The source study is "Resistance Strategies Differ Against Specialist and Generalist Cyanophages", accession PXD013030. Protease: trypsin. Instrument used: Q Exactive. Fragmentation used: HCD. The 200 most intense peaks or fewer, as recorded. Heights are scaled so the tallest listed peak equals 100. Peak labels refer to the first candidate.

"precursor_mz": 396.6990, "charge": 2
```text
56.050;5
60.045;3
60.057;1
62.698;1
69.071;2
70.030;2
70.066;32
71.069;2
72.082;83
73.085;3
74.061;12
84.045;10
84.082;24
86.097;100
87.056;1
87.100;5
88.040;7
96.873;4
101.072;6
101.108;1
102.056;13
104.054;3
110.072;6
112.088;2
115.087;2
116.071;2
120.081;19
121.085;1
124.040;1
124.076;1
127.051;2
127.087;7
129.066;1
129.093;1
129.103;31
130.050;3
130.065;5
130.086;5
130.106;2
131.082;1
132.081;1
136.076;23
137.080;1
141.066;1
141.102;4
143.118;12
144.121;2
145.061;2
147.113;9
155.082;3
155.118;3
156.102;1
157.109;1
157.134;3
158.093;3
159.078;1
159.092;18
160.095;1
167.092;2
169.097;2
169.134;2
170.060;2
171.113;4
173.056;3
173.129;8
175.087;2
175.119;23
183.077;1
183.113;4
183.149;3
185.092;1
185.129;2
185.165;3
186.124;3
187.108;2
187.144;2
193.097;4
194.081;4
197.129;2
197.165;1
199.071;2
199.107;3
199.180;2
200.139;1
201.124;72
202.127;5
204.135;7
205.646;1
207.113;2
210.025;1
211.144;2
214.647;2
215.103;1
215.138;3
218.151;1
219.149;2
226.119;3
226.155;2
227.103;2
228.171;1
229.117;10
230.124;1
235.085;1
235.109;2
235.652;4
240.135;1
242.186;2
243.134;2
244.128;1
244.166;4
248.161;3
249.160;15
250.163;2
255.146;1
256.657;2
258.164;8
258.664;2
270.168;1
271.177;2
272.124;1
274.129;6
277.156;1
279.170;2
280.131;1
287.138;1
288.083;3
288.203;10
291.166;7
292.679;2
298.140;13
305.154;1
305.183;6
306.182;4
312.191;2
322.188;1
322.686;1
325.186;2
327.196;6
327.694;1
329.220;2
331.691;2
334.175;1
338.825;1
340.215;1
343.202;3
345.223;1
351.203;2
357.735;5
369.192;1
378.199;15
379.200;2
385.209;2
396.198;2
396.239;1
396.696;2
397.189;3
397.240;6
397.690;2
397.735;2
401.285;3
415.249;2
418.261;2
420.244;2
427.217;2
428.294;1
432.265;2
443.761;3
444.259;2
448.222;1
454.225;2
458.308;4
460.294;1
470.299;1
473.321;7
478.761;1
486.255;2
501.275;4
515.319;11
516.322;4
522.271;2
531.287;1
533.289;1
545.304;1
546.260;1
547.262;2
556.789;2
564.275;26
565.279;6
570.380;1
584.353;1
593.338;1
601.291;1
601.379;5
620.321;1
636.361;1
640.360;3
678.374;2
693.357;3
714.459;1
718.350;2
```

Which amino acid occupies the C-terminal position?
Lysine, i.e. K.

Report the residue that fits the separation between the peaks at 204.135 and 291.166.
It works out to 87.031, which fits serine (S) (residue mass 87.032).

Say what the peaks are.
147.113	y1 +K
204.135	y2 +G
291.166	y3 +S
378.199	y4 +S
564.275	y5 +W
229.117	b2 +DL
129.103	y1-H2O
130.086	y1-NH3
186.124	y2-H2O
187.108	y2-NH3
546.260	y5-H2O
274.129	y5-NH3++
88.040	a1
201.124	a2
396.696	prec++
60.045	Imm-S
84.082	Imm-K-NH3
86.097	Imm-L/I
101.108	Imm-K
159.092	Imm-W
87.100	Imm-L/I iso1
160.095	Imm-W iso1
202.127	a2 iso1
379.200	y4 iso1
565.279	y5 iso1

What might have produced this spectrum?
DLWSSGK, 95%

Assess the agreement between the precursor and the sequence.
The theoretical value, m/z 396.6980, yields a relative error of +2.6 ppm.

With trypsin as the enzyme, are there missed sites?
It has none.

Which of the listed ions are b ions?
b2.